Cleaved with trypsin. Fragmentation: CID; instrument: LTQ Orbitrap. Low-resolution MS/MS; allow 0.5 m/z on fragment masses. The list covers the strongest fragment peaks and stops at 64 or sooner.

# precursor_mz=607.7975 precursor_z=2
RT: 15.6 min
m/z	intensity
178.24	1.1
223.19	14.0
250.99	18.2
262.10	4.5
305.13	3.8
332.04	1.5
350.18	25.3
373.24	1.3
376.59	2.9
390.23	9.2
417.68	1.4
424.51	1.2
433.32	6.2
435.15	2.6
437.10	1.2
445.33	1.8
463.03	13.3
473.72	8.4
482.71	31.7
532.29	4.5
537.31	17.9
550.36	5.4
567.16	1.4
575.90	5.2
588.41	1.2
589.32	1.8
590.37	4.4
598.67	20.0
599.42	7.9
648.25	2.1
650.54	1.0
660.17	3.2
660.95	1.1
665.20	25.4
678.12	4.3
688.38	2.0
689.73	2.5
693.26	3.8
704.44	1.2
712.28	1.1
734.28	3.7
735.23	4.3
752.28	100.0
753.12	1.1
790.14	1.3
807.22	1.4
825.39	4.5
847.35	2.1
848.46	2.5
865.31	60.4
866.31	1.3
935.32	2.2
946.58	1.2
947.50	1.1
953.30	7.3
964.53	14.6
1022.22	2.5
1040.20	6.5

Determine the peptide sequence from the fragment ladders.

Precursor neutral mass is 1213.580 Da (m/z 607.7975, charge state 2+).

y series read C-terminus first; origin at water plus a proton (19.018):
y2 262.10: +243.08 = perhaps D + K/Q, or E + N, or G + W, or R + S (order unknown)
y3 390.23: +128.13 = K/Q
y4 537.31: +147.08 = maybe F, or M(+15.99)
y5 665.20: +127.89 = K/Q
y6 752.28: +87.08 = S
y7 865.31: +113.03 = L/I
y8 964.53: +99.22 = V
How far from the last y ion to MH+? 250.06 = perhaps H + L/I, or S + Y (order unknown)

Reading from the N-terminal end, the b series starts at a proton (1.007):
b2 250.99: +249.98 = perhaps H + L/I, or S + Y (order unknown)
b3 350.18: +99.19 = V
b4 463.03: +112.85 = L/I
b5 550.36: +87.33 = S
b6 678.12: +127.76 = K/Q
b7 825.39: +147.27 = maybe F, or M(+15.99)
b8 953.30: +127.91 = K/Q
Delta (MH+ - H2O - last b): 243.28 = perhaps D + K/Q, or E + N, or G + W, or R + S (order unknown)

Combined: {249.98}VLS(K/Q){147.27}(K/Q){243.08}. These steps give only the mass of each gap. L is written for L/I.

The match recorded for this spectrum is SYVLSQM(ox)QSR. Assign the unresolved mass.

SY accounts for the 249.98 gap (calc. 250.095).
M(ox) accounts for the 147.27 gap (calc. 147.035).
SR accounts for the 243.08 gap (calc. 243.133).
Its calculated mass is 1213.576 Da, and the precursor gives 1213.580.

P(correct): 0.99
Assigned peaks:
262.10  y(2)
390.23  y(3)
537.31  y(4)
665.20  y(5)
752.28  y(6)
376.59  y(6)++
865.31  y(7)
433.32  y(7)++
964.53  y(8)
482.71  y(8)++
250.99  b(2)
350.18  b(3)
463.03  b(4)
550.36  b(5)
678.12  b(6)
825.39  b(7)
953.30  b(8)
648.25  y(5)-NH3
734.28  y(6)-H2O
735.23  y(6)-NH3
847.35  y(7)-H2O
848.46  y(7)-NH3
473.72  y(8)-H2O++
532.29  b(5)-H2O
660.17  b(6)-H2O
935.32  b(8)-H2O
223.19  a(2)
435.15  a(4)
598.67  parent-H2O++
753.12  y(6) isotope
866.31  y(7) isotope